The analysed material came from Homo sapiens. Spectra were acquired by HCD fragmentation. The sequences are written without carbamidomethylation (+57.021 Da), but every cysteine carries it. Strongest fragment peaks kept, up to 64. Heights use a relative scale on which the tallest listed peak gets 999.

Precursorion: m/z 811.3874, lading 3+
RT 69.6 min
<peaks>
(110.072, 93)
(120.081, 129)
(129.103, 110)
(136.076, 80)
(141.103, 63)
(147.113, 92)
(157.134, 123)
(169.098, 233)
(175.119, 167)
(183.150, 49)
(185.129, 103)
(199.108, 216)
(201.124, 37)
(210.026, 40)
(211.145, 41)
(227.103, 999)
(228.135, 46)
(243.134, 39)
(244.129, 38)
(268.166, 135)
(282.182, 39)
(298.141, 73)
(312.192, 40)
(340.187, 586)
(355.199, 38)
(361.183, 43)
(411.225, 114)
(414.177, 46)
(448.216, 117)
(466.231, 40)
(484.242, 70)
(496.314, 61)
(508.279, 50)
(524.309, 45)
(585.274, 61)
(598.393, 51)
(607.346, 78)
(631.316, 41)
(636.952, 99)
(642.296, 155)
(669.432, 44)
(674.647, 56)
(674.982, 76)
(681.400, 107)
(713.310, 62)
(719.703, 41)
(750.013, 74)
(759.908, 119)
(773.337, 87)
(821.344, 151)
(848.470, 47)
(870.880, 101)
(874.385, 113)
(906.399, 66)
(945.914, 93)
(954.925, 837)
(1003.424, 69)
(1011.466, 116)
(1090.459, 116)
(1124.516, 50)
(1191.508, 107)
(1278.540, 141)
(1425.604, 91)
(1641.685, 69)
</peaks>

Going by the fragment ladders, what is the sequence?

The precursor's neutral mass is 2431.140 Da, given m/z 811.3874 and charge 3+.

Stepping through the y ions from the C-terminus, beginning from water plus a proton (19.018):
y1 175.119: +156.101 = R
y? 361.183: +186.064 = tentatively W, or A + D, or E + G, order unknown
y? 448.216: +87.033 = S
y? 585.274: +137.058 = H
y? 642.296: +57.022 = G
y? 773.337: +131.041 = M
y? 874.385: +101.048 = T
y? 1003.424: +129.039 = E
y? 1090.459: +87.035 = S
y? 1191.508: +101.049 = T
y? 1278.540: +87.032 = S
y? 1425.604: +147.064 = F
y? 1641.685: +216.081 = tentatively D + T, or E + S, order unknown
From: last y ion; to: whole peptide (MH+); difference: 790.46 = a gap, not read here

With a proton (1.007) as the starting point, the b ladder from the N-terminus reads:
b2 185.129: +184.122 = tentatively A + L/I, order unknown
b3 282.182: +97.053 = P
b4 411.225: +129.043 = E
b5 524.309: +113.084 = L/I

Given the precursor mass, the b ion at 524.309 and the y ion at 1641.685 break bonds that are 267.16 apart: a gap, not read here

That gives <184.122>PEL<267.16><216.081>FSTSETMGHS<186.064>R; these steps do not settle the rest. L is written for L/I.

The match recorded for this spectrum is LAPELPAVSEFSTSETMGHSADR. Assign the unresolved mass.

LA accounts for the 184.122 gap (calc. 184.121).
PAV accounts for the 267.16 gap (calc. 267.158).
SE accounts for the 216.081 gap (calc. 216.075).
AD accounts for the 186.064 gap (calc. 186.064).
The peptide's calculated mass is 2431.133 Da.

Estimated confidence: very strong, 99%
Fragment matches: 175.119 y1, 361.183 y3, 448.216 y4, 585.274 y5, 642.296 y6, 773.337 y7, 874.385 y8, 1003.424 y9, 1090.459 y10, 1191.508 y11, 1278.540 y12, 1425.604 y13, 713.310 y13^2, 1641.685 y15, 821.344 y15^2, 870.880 y16^2, 906.399 y17^2, 954.925 y18^2, 1011.466 y19^2, 1124.516 y21^2, 750.013 y21^3, 185.129 b2, 282.182 b3, 411.225 b4, 524.309 b5, 945.914 y18-18^2, 157.134 a2, 496.314 a5, 141.103 internal-AP-28, 169.098 internal-AP, 183.150 internal-LP-28, 199.108 internal-PE-28, 211.145 internal-LP, 227.103 internal-PE, 243.134 internal-EL, 268.166 internal-PAV, 298.141 internal-APE, 340.187 internal-PEL, 355.199 internal-PAVS, 484.242 internal-PAVSE, 508.279 internal-PELPA, 607.346 internal-PELPAV, 110.072 Imm-H, 120.081 Imm-F